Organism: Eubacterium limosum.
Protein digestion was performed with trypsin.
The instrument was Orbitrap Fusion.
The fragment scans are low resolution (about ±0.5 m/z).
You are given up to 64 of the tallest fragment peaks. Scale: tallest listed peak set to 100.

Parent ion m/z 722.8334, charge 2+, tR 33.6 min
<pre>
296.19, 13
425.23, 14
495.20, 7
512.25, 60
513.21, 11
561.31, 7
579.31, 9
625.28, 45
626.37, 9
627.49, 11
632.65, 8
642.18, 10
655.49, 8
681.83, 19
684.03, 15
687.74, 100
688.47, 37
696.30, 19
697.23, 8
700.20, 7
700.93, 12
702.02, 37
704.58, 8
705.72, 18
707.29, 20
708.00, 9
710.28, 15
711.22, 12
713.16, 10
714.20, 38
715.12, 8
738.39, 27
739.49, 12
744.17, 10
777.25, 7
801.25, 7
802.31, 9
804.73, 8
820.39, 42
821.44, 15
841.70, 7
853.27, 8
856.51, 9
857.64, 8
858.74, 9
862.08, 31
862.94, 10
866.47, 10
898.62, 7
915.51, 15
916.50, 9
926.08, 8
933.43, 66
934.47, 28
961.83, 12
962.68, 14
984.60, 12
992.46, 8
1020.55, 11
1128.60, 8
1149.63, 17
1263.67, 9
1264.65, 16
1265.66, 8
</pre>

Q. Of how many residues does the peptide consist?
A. 13 amino acid residues.

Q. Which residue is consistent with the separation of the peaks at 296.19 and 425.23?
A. The step is 129.04; glutamate (E) has residue mass 129.04 and matches it.

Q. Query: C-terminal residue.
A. Tyrosine, i.e. Y.

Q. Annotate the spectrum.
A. 296.19 [y(2)], 425.23 [y(3)], 512.25 [y(4)], 625.28 [y(5)], 738.39 [y(6)], 866.47 [y(7)], 1128.60 [y(9)], 579.31 [b(6)], 707.29 [b(7)], 820.39 [b(8)], 933.43 [b(9)], 1020.55 [b(10)], 1149.63 [b(11)], 1263.67 [b(12)], 495.20 [y(4)-NH3], 561.31 [b(6)-H2O], 802.31 [b(8)-H2O], 915.51 [b(9)-H2O], 992.46 [a(10)], 714.20 [parent-H2O^2+], 513.21 [y(4) isotope], 626.37 [y(5) isotope], 739.49 [y(6) isotope], 821.44 [b(8) isotope], 934.47 [b(9) isotope]

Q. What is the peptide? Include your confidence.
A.
  TSGADFQILSENY [high]

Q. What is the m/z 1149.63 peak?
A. Ion b(11) is the peak at m/z 1149.63: the first 11 residues (TSGADFQILSE), charge 1+.

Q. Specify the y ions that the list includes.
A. y2, y3, y4, y5, y6, y7 and y9.

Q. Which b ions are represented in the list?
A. b6, b7, b8, b9, b10, b11 and b12.